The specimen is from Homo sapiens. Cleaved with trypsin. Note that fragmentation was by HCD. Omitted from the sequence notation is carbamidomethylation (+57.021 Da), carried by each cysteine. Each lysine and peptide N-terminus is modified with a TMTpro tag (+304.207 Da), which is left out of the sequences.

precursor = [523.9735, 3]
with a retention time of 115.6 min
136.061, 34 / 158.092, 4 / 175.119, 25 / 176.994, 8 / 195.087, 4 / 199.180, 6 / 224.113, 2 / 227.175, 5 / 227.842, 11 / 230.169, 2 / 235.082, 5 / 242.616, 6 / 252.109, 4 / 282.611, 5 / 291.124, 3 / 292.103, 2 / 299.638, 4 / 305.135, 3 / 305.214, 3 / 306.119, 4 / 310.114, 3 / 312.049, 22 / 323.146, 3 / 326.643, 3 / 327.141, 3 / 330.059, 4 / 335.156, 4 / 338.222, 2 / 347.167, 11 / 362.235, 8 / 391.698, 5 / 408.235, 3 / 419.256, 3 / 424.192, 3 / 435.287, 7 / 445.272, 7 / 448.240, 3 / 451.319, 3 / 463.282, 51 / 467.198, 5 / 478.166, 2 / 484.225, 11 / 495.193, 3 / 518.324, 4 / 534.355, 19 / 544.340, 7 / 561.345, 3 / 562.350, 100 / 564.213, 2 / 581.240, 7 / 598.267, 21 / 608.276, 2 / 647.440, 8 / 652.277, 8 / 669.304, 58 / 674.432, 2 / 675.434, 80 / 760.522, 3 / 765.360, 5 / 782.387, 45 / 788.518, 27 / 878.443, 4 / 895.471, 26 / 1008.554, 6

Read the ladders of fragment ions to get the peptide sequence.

A precursor at m/z 523.9735 with charge 3+ means a neutral mass of 1568.899 Da.

In the y series, reading runs from the C-terminus and begins at water plus a proton (19.018):
y1 175.119: +156.101 = R
y3 347.167: +172.048 = tentatively D + G, order unknown
y4 484.225: +137.058 = H
y5 598.267: +114.042 = N
y6 669.304: +71.037 = A
y7 782.387: +113.083 = L/I
y8 895.471: +113.084 = L/I
y9 1008.554: +113.083 = L/I
Subtracting the last y ion from MH+: 561.35 = tentatively R + T, after taking off the terminal +304.21, order unknown

From a start of one proton (1.007), the b ions read from the N-terminal end:
b1 362.235: +361.228 = G with the terminal +304.21
b2 463.282: +101.047 = T
b3 562.350: +99.068 = V
b4 675.434: +113.084 = L/I
b5 788.518: +113.084 = L/I

Putting the steps together: GTVLLLANH<172.048>R. This is not a full sequence. Each L may be isoleucine.

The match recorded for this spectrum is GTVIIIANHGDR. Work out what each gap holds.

GD accounts for the 172.048 gap (calc. 172.048).
The whole peptide comes to 1568.896 Da, against 1568.899 measured.

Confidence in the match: 0.99
Assignments:
y1-NH3+ 158.092
y1+ 175.119
internal-HG 195.087
internal-II-CO 199.180
internal-NH-CO 224.113
internal-II 227.175
y4++ 242.616
internal-NH 252.109
y5-NH3++ 291.124
y5++ 299.638
tag ion 305.214
internal-HGD 310.114
internal-ANH 323.146
y6-NH3++ 326.643
y6++ 335.156
y3+ 347.167
b1+ 362.235
y7++ 391.698
a2+ 435.287
b2-H2O+ 445.272
y8++ 448.240
b2+ 463.282
y4-NH3+ 467.198
y4+ 484.225
a3+ 534.355
b3-H2O+ 544.340
b3+ 562.350
y5-NH3+ 581.240
y5+ 598.267
a4+ 647.440
y6-NH3+ 652.277
y6+ 669.304
b4+ 675.434
a5+ 760.522
y7-NH3+ 765.360
y7+ 782.387
b5+ 788.518
y8-NH3+ 878.443
y8+ 895.471
y9+ 1008.554